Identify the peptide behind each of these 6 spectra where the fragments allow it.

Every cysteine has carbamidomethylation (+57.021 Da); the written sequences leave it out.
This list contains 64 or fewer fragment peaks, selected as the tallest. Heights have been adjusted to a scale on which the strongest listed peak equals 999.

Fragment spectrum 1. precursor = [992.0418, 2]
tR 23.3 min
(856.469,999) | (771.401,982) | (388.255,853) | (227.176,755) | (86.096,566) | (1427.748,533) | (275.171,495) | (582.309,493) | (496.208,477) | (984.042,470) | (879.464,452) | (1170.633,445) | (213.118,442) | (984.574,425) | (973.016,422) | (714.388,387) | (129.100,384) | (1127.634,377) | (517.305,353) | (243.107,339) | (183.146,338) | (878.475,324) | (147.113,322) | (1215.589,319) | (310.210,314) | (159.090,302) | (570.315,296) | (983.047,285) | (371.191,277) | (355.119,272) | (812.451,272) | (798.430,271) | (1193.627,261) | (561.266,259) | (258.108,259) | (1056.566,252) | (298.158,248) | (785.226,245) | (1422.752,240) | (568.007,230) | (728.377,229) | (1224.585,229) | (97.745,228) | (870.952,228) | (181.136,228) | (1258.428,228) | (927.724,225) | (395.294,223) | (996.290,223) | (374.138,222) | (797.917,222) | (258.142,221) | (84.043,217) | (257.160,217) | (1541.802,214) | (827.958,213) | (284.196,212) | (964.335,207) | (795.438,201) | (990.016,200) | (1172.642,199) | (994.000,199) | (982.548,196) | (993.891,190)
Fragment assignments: L/I immonium 86.096, y1+ 147.113, W immonium 159.090, b2+ 227.176, internal NQ 243.107, y2-H2O+ 257.160, internal QE 258.108, y2-NH3+ 258.142, y2+ 275.171, b3-H2O+ 310.210, internal ELQ 371.191, y3+ 388.255, y4+ 517.305, internal PIEEL 582.309, y11++ 714.388, y12++ 771.401, b7-NH3+ 795.438, b13++ 797.917, b7+ 812.451, y13++ 827.958, y7+ 856.469, y14++ 878.475, precursor-H2O++ 982.548, precursor-NH3++ 983.047, y8+ 984.574, y9+ 1170.633, y11+ 1427.748, y12+ 1541.802
Candidate sequences:
* LITINQEWKPIEELQK picked at isotope +1, probability 90%
Mods: none
Observed mass: 1982.069 Da (M+1 peak)
Order not fixed by the main ion series: Q6-E7, P10-E12

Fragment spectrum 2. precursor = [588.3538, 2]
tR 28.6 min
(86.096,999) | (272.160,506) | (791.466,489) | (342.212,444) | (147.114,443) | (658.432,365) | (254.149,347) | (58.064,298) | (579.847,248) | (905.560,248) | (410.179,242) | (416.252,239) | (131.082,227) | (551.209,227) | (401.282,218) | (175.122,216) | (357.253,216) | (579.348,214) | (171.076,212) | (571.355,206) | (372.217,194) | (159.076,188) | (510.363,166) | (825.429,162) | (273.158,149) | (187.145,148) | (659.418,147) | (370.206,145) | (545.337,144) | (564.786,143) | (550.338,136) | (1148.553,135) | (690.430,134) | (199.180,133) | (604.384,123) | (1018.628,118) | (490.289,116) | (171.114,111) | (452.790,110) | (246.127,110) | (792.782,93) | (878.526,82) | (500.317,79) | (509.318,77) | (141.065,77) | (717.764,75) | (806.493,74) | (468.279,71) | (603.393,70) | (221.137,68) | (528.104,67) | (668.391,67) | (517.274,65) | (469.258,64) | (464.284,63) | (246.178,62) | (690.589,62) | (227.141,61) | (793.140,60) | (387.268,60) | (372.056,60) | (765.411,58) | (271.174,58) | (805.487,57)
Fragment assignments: L/I immonium 86.096, a2+ 131.082, b2-H2O+ 141.065, y1+ 147.114, b2+ 159.076, y2+ 246.178, b3-H2O+ 254.149, b3+ 272.160, b5-H2O+ 468.279, y9-H2O++ 500.317, y9++ 509.318, precursor-H2O++ 579.348, precursor-NH3++ 579.847, y5+ 603.393, b7-H2O+ 668.391, y6+ 690.430, y7+ 791.466
Candidate sequences:
* ASLLTSLMLVK, probability 90%
Mods: none
Observed mass: 1174.693 Da
Order not fixed by the main ion series: A1-S2, L7-L9

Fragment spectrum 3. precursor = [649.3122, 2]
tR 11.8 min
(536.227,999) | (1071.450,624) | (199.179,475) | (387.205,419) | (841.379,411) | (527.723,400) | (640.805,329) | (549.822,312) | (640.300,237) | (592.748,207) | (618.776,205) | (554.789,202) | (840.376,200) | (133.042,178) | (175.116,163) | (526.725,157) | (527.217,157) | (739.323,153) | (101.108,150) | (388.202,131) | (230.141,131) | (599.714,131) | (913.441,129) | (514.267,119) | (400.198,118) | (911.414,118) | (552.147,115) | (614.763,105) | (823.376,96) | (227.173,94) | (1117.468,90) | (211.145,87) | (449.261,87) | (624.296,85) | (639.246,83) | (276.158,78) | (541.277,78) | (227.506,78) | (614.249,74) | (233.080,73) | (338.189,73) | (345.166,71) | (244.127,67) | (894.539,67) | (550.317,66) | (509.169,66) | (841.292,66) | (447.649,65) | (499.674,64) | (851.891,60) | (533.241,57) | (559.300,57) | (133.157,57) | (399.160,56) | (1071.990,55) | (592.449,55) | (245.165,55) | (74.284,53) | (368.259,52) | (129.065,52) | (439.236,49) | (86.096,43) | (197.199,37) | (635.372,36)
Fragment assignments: L/I immonium 86.096, C(cam) immonium 133.042, y1+ 175.116, a2+ 199.179, b2+ 227.173, y2+ 338.189, b3+ 387.205, y3+ 439.236, y9-H2O++ 527.217, y9-NH3++ 527.723, y9++ 536.227, b5-H2O+ 541.277, b5+ 559.300, y5+ 624.296, precursor-H2O++ 640.300, precursor-NH3++ 640.805, y6+ 739.323, y7+ 840.376, b8-H2O+ 841.379, y8+ 911.414, y9+ 1071.450
Candidate sequences:
* LICATN[Deamidated]GQTYR, probability 95%
Mods: deamidation on N6
Source protein: Kazal-like domain-containing protein (LOC102149479, A0A9L0S0X5)
Residues: 51-61
Observed mass: 1296.610 Da
Order not fixed by the main ion series: G7-Q8

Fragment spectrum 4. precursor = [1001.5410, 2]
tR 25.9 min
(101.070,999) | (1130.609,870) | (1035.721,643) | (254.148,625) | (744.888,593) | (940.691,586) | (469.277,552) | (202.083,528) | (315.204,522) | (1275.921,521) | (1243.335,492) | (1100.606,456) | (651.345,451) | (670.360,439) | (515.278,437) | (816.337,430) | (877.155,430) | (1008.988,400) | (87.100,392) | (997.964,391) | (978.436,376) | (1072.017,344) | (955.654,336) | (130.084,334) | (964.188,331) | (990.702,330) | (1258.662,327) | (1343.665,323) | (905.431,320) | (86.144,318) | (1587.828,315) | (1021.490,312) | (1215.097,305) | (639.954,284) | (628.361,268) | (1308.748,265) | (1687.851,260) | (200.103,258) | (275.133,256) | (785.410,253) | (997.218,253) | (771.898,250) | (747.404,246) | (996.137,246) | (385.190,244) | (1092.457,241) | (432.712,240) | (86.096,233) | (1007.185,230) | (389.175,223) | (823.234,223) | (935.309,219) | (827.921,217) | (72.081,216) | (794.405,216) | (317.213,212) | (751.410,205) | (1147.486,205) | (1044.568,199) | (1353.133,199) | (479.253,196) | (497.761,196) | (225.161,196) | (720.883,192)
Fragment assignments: L/I immonium 86.096, Q immonium 101.070, b2+ 200.103
Candidate sequences:
* AQPAGNAHGGGGGGPRILRTR picked at isotope +2, probability 25%
* VQSISLGQGQGPIAEKM[Oxidation]IK picked at isotope +2, probability 20%
* none of these, probability 55%
More than one sequence is compatible with the scan.
Observed mass: 2001.067 Da (M+2 peak)

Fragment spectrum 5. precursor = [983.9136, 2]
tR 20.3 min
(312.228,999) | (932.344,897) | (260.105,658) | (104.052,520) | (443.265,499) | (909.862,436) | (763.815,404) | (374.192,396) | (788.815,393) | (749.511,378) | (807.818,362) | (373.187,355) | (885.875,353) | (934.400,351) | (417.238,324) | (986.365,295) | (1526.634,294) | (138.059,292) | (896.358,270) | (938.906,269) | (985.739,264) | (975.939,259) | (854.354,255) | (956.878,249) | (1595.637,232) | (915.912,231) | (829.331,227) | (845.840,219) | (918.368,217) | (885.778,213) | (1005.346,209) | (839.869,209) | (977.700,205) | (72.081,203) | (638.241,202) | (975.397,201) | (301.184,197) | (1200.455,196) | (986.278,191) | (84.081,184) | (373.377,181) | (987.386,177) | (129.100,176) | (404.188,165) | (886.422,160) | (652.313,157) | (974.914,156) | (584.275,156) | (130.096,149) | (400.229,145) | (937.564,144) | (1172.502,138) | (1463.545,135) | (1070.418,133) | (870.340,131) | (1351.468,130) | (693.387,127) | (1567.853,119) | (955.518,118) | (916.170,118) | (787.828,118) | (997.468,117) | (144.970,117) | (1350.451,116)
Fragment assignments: none
Candidate sequences: none found
Observed mass: 1965.813 Da

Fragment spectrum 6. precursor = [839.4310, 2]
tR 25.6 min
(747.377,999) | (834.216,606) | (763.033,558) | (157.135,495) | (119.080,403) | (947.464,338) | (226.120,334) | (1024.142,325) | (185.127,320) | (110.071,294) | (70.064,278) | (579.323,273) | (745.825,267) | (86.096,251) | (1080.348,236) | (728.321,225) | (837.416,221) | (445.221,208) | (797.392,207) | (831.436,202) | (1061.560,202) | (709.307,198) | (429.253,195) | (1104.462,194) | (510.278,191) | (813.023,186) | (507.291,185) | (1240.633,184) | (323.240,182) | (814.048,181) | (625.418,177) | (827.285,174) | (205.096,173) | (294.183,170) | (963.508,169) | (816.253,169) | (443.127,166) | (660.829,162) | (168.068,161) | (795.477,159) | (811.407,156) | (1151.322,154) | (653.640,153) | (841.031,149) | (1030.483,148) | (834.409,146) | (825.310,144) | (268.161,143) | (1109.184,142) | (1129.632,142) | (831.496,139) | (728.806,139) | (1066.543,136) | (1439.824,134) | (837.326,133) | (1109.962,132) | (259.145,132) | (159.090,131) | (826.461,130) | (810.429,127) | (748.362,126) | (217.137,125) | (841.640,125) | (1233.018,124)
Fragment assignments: none
Candidate sequences: unassigned
Observed mass: 1676.847 Da

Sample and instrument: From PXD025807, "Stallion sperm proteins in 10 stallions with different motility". Sample from Equus caballus. Digestion was done with trypsin. How were the ions fragmented? By CID.